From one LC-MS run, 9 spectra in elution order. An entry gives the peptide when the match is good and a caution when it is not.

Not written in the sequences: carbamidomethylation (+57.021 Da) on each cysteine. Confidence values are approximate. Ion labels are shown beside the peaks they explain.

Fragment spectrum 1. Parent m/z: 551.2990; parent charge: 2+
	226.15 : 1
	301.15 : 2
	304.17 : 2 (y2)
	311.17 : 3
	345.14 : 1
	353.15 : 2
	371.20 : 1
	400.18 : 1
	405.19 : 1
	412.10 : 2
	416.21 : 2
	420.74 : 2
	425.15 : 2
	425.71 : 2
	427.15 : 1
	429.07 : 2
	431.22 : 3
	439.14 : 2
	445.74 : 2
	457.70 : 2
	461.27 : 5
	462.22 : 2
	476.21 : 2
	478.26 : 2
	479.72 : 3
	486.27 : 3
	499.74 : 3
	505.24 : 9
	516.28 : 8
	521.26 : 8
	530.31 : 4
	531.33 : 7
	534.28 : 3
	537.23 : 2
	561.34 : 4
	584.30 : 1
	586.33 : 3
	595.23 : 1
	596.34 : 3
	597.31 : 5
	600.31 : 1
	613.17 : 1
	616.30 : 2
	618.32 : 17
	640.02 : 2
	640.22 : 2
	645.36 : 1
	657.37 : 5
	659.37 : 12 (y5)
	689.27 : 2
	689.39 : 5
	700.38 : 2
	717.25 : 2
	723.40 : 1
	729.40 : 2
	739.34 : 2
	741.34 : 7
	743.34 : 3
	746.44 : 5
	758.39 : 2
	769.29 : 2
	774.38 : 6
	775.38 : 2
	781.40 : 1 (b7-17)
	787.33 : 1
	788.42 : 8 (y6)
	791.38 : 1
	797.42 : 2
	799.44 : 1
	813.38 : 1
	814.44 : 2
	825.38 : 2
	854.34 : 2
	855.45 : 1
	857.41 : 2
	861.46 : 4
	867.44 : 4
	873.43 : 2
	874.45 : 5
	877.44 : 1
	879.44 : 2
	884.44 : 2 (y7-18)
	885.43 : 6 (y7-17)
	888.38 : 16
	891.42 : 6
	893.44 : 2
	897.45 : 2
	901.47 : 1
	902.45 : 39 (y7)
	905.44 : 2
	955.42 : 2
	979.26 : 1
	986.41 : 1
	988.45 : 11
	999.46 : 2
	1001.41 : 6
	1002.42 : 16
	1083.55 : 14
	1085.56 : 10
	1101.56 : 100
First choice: AKNEEILER
Posterior probability: 50%
Next best: something else (prob. 50%)
Observed mass: 1100.583 Da

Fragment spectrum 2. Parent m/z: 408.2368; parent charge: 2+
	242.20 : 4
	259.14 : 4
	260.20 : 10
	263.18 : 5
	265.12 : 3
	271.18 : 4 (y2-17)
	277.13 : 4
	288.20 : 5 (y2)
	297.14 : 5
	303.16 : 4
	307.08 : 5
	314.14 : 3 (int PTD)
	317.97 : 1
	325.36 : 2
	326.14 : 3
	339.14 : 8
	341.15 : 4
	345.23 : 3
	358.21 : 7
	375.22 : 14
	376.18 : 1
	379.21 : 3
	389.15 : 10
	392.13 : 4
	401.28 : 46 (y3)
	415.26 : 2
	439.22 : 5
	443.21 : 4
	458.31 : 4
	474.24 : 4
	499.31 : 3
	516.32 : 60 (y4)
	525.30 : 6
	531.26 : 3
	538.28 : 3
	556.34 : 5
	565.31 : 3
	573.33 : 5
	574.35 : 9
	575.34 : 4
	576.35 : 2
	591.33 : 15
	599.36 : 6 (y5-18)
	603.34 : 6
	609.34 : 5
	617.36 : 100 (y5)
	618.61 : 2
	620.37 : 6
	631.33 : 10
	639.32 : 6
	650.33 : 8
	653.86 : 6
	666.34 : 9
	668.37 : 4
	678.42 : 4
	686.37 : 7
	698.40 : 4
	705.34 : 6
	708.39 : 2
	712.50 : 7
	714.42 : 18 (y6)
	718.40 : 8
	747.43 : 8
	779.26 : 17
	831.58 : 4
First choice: TPTDILR
Posterior probability: 90%
Observed mass: 814.459 Da

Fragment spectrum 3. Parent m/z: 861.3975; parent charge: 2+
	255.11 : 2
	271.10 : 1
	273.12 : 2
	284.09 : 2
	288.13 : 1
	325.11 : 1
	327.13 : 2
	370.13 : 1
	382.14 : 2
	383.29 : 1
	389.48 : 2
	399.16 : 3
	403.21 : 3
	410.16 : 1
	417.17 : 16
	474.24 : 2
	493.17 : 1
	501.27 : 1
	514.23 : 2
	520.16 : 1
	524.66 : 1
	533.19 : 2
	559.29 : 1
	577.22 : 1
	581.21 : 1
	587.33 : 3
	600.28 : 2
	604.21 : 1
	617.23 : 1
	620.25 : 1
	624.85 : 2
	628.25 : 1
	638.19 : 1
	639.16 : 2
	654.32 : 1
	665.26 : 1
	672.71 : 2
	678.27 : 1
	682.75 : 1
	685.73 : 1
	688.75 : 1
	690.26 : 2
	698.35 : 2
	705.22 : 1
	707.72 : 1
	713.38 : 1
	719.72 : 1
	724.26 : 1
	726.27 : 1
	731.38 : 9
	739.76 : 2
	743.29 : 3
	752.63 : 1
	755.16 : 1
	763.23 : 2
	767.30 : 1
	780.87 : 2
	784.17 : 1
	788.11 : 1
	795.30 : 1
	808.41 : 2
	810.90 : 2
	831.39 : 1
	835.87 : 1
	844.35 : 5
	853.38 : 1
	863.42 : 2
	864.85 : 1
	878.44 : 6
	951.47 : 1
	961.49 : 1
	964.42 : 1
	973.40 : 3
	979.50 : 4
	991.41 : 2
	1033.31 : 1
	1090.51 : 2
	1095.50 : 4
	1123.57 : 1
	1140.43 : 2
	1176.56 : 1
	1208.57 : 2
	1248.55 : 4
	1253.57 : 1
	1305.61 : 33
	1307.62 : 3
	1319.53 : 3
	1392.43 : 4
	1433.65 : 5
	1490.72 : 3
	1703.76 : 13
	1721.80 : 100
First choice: unassigned
Observed mass: 1720.780 Da

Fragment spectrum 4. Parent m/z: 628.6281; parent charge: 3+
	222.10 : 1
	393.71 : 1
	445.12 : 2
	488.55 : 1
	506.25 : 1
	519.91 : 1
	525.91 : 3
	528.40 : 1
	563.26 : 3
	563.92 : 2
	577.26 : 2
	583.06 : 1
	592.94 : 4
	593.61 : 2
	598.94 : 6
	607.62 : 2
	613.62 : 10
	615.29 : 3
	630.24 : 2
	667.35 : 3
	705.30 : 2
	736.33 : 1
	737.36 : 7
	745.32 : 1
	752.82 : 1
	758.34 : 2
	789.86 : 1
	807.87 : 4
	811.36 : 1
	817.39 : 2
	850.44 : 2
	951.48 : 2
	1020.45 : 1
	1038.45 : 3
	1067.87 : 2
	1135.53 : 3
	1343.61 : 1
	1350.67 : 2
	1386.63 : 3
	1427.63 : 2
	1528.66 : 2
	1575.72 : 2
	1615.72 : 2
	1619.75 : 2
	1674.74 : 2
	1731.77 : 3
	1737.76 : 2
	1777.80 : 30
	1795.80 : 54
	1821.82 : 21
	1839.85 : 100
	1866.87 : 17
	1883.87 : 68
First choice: unknown
Observed mass: 1882.862 Da

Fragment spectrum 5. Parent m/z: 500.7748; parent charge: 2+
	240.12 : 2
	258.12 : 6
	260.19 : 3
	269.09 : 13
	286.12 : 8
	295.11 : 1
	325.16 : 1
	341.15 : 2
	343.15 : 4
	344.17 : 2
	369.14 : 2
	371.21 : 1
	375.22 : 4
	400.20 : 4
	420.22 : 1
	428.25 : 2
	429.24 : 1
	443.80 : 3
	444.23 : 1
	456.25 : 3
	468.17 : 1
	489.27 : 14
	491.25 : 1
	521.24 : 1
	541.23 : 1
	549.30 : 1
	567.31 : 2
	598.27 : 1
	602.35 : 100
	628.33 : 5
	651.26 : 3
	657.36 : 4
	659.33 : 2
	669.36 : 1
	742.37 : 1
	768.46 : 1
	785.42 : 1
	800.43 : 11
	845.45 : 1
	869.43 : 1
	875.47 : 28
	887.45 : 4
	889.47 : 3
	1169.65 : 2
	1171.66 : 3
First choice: no reliable match
Observed mass: 999.535 Da

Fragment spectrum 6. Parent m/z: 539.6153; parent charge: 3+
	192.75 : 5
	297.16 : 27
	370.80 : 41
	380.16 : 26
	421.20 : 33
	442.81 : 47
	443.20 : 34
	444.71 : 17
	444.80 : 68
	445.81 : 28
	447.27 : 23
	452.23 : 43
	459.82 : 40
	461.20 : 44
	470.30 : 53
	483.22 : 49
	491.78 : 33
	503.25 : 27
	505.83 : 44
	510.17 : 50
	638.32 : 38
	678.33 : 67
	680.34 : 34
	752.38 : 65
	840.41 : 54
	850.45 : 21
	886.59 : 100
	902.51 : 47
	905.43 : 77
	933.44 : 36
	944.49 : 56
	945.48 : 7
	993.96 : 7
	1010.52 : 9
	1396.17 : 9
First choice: not identified
Observed mass: 1615.824 Da

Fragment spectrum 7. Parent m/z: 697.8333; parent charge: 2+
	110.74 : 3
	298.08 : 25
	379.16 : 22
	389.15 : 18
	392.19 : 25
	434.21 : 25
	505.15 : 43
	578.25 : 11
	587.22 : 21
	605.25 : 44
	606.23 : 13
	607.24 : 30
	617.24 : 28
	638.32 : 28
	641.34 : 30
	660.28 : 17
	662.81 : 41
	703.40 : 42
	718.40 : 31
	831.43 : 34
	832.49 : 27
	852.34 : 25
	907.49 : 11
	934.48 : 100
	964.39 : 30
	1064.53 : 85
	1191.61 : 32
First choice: no peptide assigned
Observed mass: 1393.652 Da

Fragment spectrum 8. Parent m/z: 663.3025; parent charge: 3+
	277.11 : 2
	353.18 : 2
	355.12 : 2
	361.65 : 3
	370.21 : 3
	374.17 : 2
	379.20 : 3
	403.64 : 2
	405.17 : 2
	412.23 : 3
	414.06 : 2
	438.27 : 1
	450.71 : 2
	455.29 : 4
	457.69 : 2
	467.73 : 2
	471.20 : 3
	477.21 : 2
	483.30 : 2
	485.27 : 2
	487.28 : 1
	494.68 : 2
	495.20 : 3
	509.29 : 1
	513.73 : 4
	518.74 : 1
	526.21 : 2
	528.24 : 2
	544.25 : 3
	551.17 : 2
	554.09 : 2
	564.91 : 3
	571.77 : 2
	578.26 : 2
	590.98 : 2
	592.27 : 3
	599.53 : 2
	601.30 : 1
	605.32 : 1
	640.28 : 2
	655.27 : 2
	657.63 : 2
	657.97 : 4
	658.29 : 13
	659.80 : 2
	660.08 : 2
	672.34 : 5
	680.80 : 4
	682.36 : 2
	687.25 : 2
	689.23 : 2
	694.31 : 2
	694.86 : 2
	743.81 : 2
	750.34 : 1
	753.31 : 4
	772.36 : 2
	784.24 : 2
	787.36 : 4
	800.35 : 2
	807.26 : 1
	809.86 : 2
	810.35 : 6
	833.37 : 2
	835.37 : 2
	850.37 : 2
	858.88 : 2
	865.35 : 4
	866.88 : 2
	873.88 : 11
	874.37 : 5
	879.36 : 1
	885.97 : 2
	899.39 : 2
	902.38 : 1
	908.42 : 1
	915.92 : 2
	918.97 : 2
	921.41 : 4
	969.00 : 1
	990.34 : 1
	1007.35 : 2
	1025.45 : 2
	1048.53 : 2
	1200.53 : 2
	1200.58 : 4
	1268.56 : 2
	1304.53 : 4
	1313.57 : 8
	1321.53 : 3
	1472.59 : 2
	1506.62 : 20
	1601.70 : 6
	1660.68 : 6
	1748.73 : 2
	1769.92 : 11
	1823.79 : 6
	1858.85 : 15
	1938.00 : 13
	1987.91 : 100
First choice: unassigned
Observed mass: 1986.886 Da

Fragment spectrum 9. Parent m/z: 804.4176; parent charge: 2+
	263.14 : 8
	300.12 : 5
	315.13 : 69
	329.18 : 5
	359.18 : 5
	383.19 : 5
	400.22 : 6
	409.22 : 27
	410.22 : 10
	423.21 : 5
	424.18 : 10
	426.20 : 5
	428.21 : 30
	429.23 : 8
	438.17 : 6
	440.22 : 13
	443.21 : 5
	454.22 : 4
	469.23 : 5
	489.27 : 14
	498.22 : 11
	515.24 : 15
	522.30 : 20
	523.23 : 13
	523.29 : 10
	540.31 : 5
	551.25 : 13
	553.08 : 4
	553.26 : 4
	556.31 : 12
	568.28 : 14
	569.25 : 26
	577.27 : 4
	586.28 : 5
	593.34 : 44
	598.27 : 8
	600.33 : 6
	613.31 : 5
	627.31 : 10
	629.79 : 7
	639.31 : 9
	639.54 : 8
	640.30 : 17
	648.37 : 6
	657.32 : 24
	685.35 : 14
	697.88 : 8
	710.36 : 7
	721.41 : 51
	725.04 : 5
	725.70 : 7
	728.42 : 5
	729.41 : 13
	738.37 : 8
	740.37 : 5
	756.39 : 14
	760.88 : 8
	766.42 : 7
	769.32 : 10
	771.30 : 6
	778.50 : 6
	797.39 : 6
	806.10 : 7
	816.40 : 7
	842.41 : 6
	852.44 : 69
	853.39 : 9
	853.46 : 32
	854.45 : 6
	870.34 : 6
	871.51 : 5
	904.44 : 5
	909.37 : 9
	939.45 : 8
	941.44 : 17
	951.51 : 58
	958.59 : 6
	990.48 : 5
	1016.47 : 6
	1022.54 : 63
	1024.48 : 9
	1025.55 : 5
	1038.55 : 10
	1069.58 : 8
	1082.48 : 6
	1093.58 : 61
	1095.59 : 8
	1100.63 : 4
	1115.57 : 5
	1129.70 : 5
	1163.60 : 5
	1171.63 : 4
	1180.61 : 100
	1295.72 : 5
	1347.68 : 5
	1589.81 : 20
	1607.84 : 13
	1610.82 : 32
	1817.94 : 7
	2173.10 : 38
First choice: unassigned
Observed mass: 1606.821 Da

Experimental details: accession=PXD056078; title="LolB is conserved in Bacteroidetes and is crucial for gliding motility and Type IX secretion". Origin (species): Flavobacterium johnsoniae. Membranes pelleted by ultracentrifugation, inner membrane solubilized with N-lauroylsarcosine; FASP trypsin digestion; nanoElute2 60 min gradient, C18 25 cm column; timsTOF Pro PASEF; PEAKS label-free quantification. Enzyme used for proteolysis: trypsin. The data come from timsTOF Pro.